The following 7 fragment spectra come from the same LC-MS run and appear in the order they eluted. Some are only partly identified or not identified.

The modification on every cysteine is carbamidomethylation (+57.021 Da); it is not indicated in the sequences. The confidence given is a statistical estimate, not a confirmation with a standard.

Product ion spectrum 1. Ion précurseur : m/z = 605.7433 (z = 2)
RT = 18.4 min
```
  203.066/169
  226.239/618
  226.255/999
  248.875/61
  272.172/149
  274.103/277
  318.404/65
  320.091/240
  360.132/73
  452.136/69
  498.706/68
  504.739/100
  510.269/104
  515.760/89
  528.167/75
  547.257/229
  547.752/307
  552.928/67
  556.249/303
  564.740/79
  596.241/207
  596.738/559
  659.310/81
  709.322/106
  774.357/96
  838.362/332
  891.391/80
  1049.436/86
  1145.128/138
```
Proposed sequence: DGM(ox)VTT(ph)PHEK
ID confidence: 50%
Could also be: DGM(ox)VT(ph)TPHEK, 10%
Annotated peaks, taking the likeliest candidate: {"510.269": "y4", "891.391": "y7", "320.091": "b3", "596.738": "precursor-H2O(2+)"}

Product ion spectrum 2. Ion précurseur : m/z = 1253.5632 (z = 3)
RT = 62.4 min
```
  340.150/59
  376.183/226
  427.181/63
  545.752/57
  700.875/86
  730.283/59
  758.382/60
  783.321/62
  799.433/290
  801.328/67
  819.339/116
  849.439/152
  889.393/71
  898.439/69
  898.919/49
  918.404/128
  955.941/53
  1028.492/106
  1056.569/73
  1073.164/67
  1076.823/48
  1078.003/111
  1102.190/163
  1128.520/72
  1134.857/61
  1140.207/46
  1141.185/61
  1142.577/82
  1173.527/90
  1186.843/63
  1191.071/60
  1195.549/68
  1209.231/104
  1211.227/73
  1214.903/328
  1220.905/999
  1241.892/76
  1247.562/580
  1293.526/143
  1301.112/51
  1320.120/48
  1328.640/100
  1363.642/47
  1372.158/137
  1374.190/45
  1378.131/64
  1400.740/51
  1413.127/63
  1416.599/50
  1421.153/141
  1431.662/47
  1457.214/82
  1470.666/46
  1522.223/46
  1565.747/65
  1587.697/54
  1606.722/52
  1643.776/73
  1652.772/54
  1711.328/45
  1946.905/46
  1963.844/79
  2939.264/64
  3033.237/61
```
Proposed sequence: ELDSSSEAVSGNSDKVGADDLS(ph)DSEKEKPNLVGDGK
ID confidence: 90%
Elemental formula: C149H245N42O69P
Theoretical neutral mass: 3757.6691 Da
Bond coverage: 11 of 35
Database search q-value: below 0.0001
Annotated peaks: {"376.183": "y4", "799.433": "y8", "1056.569": "y10", "1400.740": "y13", "700.875": "y13(2+)", "758.382": "y14(2+)", "898.439": "y16(2+)", "955.941": "y17(2+)", "1191.071": "y22(2+)", "1421.153": "y27(2+)", "1470.666": "y28(2+)", "819.339": "b8", "918.404": "b9", "1963.844": "b20", "1416.599": "b27(2+)", "849.439": "y16-H3PO4(2+)", "1028.492": "y20-H3PO4(2+)", "1328.640": "y26-H3PO4(2+)", "1372.158": "y27-H3PO4(2+)", "1457.214": "y29-H3PO4(2+)", "340.150": "b3-H2O", "427.181": "b4-H2O", "730.283": "b7-H2O", "801.328": "b8-H2O", "1587.697": "b16-H2O", "1431.662": "b28-H3PO4(2+)", "1220.905": "precursor-H3PO4(3+)", "1247.562": "precursor-H2O(3+)"}

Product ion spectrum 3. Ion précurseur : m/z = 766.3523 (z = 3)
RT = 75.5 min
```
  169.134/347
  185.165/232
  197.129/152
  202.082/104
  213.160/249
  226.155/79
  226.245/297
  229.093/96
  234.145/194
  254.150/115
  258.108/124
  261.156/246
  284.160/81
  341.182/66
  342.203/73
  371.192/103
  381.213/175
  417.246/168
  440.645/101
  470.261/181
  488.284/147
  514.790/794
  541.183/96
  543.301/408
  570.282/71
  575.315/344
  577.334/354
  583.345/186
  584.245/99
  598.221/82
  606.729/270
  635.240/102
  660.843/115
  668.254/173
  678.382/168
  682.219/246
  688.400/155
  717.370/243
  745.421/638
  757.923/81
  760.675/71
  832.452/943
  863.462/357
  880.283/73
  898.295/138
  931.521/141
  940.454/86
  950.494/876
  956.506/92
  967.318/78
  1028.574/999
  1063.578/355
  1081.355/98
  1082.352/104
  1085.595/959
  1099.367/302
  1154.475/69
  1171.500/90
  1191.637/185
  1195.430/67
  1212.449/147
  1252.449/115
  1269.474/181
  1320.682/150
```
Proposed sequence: NNTS(ph)NASESNLGPVSGLSAGVNK
ID confidence: 70%
Could also be: NNT(ph)SNASESNLGPVSGLSAGVNK, 30%
Annotated peaks, taking the likeliest candidate: {"261.156": "y2", "417.246": "y4", "488.284": "y5", "575.315": "y6", "688.400": "y7", "745.421": "y8", "832.452": "y9", "931.521": "y10", "1028.574": "y11", "514.790": "y11(2+)", "1085.595": "y12", "543.301": "y12(2+)", "229.093": "b2", "682.219": "b6", "898.295": "b8", "1099.367": "b10", "1212.449": "b11", "1269.474": "b12", "584.245": "b6-H3PO4", "880.283": "b8-H2O", "967.318": "b9-H2O", "1081.355": "b10-H2O", "1082.352": "b10-NH3", "1195.430": "b11-NH3", "1171.500": "b12-H3PO4", "1252.449": "b12-NH3", "760.675": "precursor-NH3(3+)", "169.134": "internal PV-CO", "197.129": "internal PV", "202.082": "internal SN", "254.150": "internal GPV", "284.160": "internal PVS", "341.182": "internal GPVS"}
Looks chimeric with: VLEQLSGQTPVFSK [z=2] - b2 213.160, y2 234.145, b3 342.203, y3 381.213, b4 470.261, y5 577.334, b5 583.345, y6 678.382, y8 863.462, y9 950.494, b9 956.506, y10 1063.578, y11 1191.637, y12 1320.682

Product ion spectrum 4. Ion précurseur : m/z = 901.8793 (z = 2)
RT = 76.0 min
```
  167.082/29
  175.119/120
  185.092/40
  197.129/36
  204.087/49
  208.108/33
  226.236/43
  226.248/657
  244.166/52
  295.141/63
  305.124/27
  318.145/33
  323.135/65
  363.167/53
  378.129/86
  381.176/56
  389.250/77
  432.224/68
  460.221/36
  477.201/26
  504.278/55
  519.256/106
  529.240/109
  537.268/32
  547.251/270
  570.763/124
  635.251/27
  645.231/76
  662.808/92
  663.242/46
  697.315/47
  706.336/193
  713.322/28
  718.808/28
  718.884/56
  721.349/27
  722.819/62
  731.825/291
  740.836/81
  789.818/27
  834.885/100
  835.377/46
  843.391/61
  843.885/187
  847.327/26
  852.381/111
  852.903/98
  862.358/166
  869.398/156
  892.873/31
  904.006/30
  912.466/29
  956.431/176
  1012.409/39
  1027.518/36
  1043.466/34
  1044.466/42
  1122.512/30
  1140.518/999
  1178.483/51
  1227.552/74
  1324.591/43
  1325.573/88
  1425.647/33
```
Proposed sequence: (pyro)-QISS(ph)PSPSSYSDDTLR
ID confidence: 98%
Elemental formula: C72H112N19O33P
Theoretical neutral mass: 1801.7408 Da
Bond coverage: 11 of 15
Annotated peaks: {"175.119": "y1", "389.250": "y3", "504.278": "y4", "706.336": "y6", "869.398": "y7", "956.431": "y8", "1043.466": "y9", "1140.518": "y10", "570.763": "y10(2+)", "1227.552": "y11", "1324.591": "y12", "662.808": "y12(2+)", "789.818": "y14(2+)", "663.242": "b6", "847.327": "b8", "852.381": "y7-NH3", "1122.512": "y10-H2O", "697.315": "y13-H3PO4(2+)", "740.836": "y14-H3PO4(2+)", "381.176": "b4-H3PO4", "645.231": "b6-H2O", "197.129": "a2", "892.873": "precursor-H2O(2+)", "167.082": "internal PS-H2O", "185.092": "internal PS", "1044.466": "y9 13C"}

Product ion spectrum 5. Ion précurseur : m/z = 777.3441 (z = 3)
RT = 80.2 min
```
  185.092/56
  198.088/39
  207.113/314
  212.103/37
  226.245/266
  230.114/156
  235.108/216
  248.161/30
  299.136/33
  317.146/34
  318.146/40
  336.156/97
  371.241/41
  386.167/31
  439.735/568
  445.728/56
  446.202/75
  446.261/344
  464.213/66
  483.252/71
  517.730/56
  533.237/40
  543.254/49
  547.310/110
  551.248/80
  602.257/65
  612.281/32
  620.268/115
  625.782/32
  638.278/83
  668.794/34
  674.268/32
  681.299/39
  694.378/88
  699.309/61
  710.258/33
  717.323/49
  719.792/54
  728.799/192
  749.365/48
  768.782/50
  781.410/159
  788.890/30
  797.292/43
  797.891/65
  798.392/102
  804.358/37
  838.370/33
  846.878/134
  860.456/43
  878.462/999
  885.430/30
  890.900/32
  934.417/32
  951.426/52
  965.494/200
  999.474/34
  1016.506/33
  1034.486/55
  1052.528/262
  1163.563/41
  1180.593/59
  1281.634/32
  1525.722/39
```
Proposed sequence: SFTQSSPS(ph)FTQSSPSFTPTTK
ID confidence: 98%
Elemental formula: C99H149N24O39P
Theoretical neutral mass: 2329.0151 Da
Bond coverage: 15 of 20
Annotated peaks: {"248.161": "y2", "446.261": "y4", "547.310": "y5", "694.378": "y6", "781.410": "y7", "878.462": "y8", "439.735": "y8(2+)", "965.494": "y9", "483.252": "y9(2+)", "1052.528": "y10", "1180.593": "y11", "1281.634": "y12", "846.878": "y15(2+)", "699.309": "y19(3+)", "235.108": "b2", "336.156": "b3", "464.213": "b4", "551.248": "b5", "638.278": "b6", "860.456": "y8-H2O", "1163.563": "y11-NH3", "749.365": "y14-H3PO4(2+)", "797.891": "y15-H3PO4(2+)", "838.370": "y15-NH3(2+)", "999.474": "y19-H3PO4(2+)", "318.146": "b3-H2O", "446.202": "b4-H2O", "533.237": "b5-H2O", "620.268": "b6-H2O", "717.323": "b7-H2O", "804.358": "b8-H3PO4", "951.426": "b9-H3PO4", "207.113": "a2", "185.092": "internal SP", "212.103": "internal TQ-H2O", "230.114": "internal TQ", "299.136": "internal TQS-H2O", "317.146": "internal TQS", "798.392": "y15-H3PO4(2+) 13C"}

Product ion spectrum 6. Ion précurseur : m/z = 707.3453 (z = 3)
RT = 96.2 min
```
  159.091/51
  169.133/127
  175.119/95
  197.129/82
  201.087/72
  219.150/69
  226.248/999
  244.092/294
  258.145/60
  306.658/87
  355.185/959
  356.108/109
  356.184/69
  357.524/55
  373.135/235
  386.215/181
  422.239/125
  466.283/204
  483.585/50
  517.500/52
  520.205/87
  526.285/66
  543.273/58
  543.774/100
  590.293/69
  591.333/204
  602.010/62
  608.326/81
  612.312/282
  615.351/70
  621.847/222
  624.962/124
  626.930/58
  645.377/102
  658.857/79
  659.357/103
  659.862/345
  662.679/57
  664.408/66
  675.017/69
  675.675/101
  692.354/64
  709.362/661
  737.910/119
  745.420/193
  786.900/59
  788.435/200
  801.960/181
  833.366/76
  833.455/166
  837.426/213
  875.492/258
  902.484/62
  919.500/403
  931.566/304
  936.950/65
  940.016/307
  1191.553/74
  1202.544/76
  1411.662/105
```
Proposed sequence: (ac)-ASSS(ph)PTQLAHVPIPPEPGGR
ID confidence: 75%
Could also be: (ac)-ASS(ph)SPTQLAHVPIPPEPGGR, 10%
Annotated peaks, taking the likeliest candidate: {"175.119": "y1", "386.215": "y4", "612.312": "y6", "306.658": "y6(2+)", "709.362": "y7", "355.185": "y7(2+)", "919.500": "y9", "833.455": "y16(2+)", "201.087": "b2", "1411.662": "b13"}

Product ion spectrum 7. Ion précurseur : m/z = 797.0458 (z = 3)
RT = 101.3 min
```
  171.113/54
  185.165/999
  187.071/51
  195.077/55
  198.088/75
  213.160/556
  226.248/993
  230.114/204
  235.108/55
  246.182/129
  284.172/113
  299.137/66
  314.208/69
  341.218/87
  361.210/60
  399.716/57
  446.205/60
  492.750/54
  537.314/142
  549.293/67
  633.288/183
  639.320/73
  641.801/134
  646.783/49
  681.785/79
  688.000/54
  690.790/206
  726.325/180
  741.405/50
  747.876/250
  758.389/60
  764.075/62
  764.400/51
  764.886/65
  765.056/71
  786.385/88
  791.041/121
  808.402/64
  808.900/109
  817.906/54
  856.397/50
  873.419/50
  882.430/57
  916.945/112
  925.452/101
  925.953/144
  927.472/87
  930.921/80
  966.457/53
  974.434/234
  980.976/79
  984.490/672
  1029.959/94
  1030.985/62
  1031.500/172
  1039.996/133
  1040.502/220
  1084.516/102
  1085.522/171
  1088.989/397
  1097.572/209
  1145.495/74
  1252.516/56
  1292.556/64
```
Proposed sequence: VITQSFSS(ph)TNFLGEGGFGPVHK
ID confidence: 60%
Could also be: VITQSFSST(ph)NFLGEGGFGPVHK, 25%; VITQSFS(ph)STNFLGEGGFGPVHK, 15%
Annotated peaks, taking the likeliest candidate: {"284.172": "y2", "537.314": "y5", "741.405": "y7", "399.716": "y8(2+)", "927.472": "y9", "984.490": "y10", "492.750": "y10(2+)", "1097.572": "y11", "549.293": "y11(2+)", "930.921": "y17(2+)", "974.434": "y18(2+)", "1088.989": "y20(2+)", "726.325": "y20(3+)", "213.160": "b2", "314.208": "b3", "1145.495": "b10", "1292.556": "b11", "764.886": "y15-H3PO4(2+)", "808.402": "y16-H3PO4(2+)", "925.452": "y18-H3PO4(2+)", "1029.959": "y19-NH3(2+)", "1039.996": "y20-H3PO4(2+)", "185.165": "a2", "791.041": "precursor-H2O(3+)", "171.113": "internal LG", "187.071": "internal GE", "230.114": "internal TQ", "235.108": "internal SF", "808.900": "y16-H3PO4(2+) 13C", "925.953": "y18-H3PO4(2+) 13C", "1040.502": "y20-H3PO4(2+) 13C"}

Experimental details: Organism: Arabidopsis thaliana. Recorded for this sample: strain: Col-0; genotype: wild type; material: root; treatment: abscisic acid (ABA); dose: 50 µM; time: 0 min; extract: phosphopeptide enrichment (HAMMOC). Proteins were subjected to digestion with trypsin. Which instrument and fragmentation? Q Exactive and HCD.